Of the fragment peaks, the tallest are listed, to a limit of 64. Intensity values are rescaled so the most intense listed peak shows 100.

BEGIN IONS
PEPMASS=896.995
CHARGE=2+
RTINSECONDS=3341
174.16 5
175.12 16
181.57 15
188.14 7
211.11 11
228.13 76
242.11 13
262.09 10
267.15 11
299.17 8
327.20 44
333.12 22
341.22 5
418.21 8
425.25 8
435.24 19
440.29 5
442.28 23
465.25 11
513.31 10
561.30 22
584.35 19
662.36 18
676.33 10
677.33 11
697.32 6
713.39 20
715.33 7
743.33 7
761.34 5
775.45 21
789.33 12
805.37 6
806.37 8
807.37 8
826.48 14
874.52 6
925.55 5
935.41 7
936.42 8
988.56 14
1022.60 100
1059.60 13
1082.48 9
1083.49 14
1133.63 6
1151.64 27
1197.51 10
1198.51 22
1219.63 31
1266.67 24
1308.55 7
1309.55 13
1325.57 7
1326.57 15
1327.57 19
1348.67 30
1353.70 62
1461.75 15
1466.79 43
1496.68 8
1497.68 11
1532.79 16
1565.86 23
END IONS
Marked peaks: 175.12 y1; 442.28 y3; 513.31 y4; 584.35 y5; 713.39 y6; 826.48 y7; 925.55 y8; 1022.60 y9; 1151.64 y10; 1266.67 y11; 1353.70 y12; 1466.79 y13; 1565.86 y14; 228.13 b2; 327.20 b3; 440.29 b4; 425.25 y3-NH3; 1133.63 y10-H2O; 211.11 b2-NH3; 341.22 QVL internal
Plausible peptides:
  VQVLSDEPVIEAAPK(ac)R (0.99)
Mods: acetylation on K15
Chemical formula: C79H133N21O26
Calculated mass: 1791.9731 Da
Cleavages seen: 13 of 15
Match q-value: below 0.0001
From protein: AP-3 complex subunit delta (APL5, Q08951)
Species: Saccharomyces cerevisiae
Measured neutral mass: 1791.975 Da
Stretches of unproven order: V1-Q2, P14-K15

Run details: Sample species: Saccharomyces cerevisiae. The sample: material: cells; medium: medium lacking leucine and uracil. Peptides were generated by digestion with trypsin. Fragmentation by HCD; spectra measured on Orbitrap Eclipse.